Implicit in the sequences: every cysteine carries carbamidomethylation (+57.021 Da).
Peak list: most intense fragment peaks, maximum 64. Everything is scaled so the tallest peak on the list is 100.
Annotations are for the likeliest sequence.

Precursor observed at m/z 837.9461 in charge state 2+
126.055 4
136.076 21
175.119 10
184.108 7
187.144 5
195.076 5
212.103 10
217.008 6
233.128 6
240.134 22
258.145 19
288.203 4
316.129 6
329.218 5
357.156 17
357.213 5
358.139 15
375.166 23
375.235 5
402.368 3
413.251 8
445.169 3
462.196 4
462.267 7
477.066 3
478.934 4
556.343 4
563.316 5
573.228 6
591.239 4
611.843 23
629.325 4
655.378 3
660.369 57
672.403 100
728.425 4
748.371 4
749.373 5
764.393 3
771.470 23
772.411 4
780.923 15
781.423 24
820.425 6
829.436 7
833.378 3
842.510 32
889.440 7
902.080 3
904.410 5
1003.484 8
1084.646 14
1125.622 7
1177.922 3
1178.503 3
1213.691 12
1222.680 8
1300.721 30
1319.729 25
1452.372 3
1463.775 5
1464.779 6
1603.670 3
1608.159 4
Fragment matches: {"immonium Y": 136.076, "y1": 175.119, "a2": 184.108, "b2-NH3": 195.076, "b2": 212.103, "y2": 288.203, "b3-H2O": 357.156, "b3-NH3": 358.139, "b3": 375.166, "y3": 375.235, "int K(gg)AV": 413.251, "b4-NH3": 445.169, "b4": 462.196, "y4": 462.267, "b5-H2O": 573.228, "b5": 591.239, "y6-NH3": 655.378, "y6": 672.403, "y7": 771.470, "y13-NH3^2+": 772.411, "y13^2+": 780.923, "y13^2+ isotope": 781.423, "parent-NH3^2+": 829.436, "b6": 833.378, "y8": 842.510, "b7": 904.410, "b8": 1003.484, "y9": 1084.646, "y10": 1213.691, "y11": 1300.721, "y12": 1463.775, "y12 isotope": 1464.779}
Assignment: NPYSEK(gg)AVPLSSLR 0.99
Mods: a diglycine remnant of ubiquitin on K6; Elemental formula: C73H119N21O24; Monoisotopic mass: 1673.8737 Da; Share of listed intensity explained: 62%; Species: Phaffia rhodozyma

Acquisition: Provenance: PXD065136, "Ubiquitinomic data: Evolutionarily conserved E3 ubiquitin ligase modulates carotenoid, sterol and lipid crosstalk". The sample was sourced from Phaffia rhodozyma. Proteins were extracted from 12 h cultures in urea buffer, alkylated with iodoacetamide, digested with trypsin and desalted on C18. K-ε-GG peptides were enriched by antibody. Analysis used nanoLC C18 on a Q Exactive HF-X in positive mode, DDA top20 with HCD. Sample conditions: strain: CBS 6938; material: cells; time: 12 h culture; extract: K-ε-GG ubiquitin remnant peptide enrichment. Proteolysis was carried out with trypsin. MS instrument: Q Exactive HF-X | fragmentation: HCD.